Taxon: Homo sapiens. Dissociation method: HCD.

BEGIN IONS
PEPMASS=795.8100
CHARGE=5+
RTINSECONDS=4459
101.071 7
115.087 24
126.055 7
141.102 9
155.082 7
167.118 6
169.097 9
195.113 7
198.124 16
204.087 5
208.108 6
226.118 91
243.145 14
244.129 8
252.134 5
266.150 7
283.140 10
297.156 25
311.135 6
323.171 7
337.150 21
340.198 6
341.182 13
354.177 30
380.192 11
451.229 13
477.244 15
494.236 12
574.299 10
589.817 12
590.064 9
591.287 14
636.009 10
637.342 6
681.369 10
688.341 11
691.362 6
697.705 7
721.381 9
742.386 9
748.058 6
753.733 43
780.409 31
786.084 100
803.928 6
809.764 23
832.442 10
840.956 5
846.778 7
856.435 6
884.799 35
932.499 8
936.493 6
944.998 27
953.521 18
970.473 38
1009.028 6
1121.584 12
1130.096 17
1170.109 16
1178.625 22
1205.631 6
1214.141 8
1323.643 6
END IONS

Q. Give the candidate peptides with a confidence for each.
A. PQGPPPPAGGNPQQPQAPPAGQPQGPPRPPQGGRPSRPPQ (confidence 99%)

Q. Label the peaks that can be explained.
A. 101.071 -> imm(Q), 141.102 -> int(PA-CO), 155.082 -> int(GP), 167.118 -> int(PP-CO), 169.097 -> int(PA), 195.113 -> int(PP), 198.124 -> a2, 208.108 -> b2-H2O, 226.118 -> b2, 244.129 -> y2, 252.134 -> int(GPP), 266.150 -> int(PPA), 283.140 -> b3, 297.156 -> int(PQA), 323.171 -> y3-H2O, 341.182 -> y3, 354.177 -> int(PQQ), 380.192 -> b4, 451.229 -> int(PQQP), 477.244 -> b5, 494.236 -> int(PPAGGN), 574.299 -> b6, 636.009 -> y18^3, 637.342 -> y12^2, 681.369 -> y6, 697.705 -> y20^3, 721.381 -> y21^3, 742.386 -> b8, 753.733 -> y22^3, 786.084 -> y23^3, 803.928 -> y15-NH3^2, 809.764 -> y24^3, 832.442 -> y16-NH3^2, 840.956 -> y16^2, 856.435 -> b10, 884.799 -> y26^3, 944.998 -> y18-NH3^2, 970.473 -> b11, 1009.028 -> y19-NH3^2, 1121.584 -> y22-NH3^2, 1130.096 -> y22^2, 1170.109 -> y23-NH3^2, 1178.625 -> y23^2, 1205.631 -> y24-NH3^2, 1214.141 -> y24^2, 1323.643 -> b14

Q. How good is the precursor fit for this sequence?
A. A theoretical m/z of 795.8105 puts the error at -0.6 ppm.

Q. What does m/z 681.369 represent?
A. The identity of the m/z 681.369 peak is y6: the last 6 residues (PSRPPQ), charge 1+.